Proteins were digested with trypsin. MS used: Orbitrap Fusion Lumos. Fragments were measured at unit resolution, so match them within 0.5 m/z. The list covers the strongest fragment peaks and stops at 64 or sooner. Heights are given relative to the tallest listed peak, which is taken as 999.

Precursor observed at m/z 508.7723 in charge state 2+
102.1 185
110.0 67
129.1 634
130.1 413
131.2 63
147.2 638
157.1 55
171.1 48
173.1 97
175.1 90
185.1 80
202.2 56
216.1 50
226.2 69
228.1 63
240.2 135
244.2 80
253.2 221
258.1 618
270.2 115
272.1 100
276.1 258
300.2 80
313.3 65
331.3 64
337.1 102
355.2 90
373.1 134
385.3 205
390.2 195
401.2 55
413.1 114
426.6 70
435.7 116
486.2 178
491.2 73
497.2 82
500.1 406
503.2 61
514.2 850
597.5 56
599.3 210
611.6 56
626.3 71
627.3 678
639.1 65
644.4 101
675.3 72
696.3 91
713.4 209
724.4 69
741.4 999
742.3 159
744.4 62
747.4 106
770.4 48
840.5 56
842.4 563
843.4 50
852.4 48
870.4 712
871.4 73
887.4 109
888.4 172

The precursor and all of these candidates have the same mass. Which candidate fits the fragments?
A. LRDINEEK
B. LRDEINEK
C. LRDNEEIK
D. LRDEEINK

Option: B; peptide: LRDEINEK. Count the b and y ions that match: 8 for A, 13 for B, 6 for C and 9 for D.

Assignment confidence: 0.99
Assignments: 129.1 = y1-H2O, 147.2 = y1, 253.2 = b2-NH3, 258.1 = y2-H2O or b4++, 270.2 = b2, 276.1 = y2, 373.1 = y3-NH3, 385.3 = b3, 390.2 = y3, 435.7 = b7++, 486.2 = y4-NH3 or a4, 497.2 = b4-NH3, 500.1 = p-H2O++, 503.2 = y4, 514.2 = b4, 599.3 = a5, 627.3 = b5, 724.4 = b6-NH3, 741.4 = b6, 742.3 = b6 M+1, 747.4 = y6, 852.4 = b7-H2O, 870.4 = b7, 871.4 = b7 M+1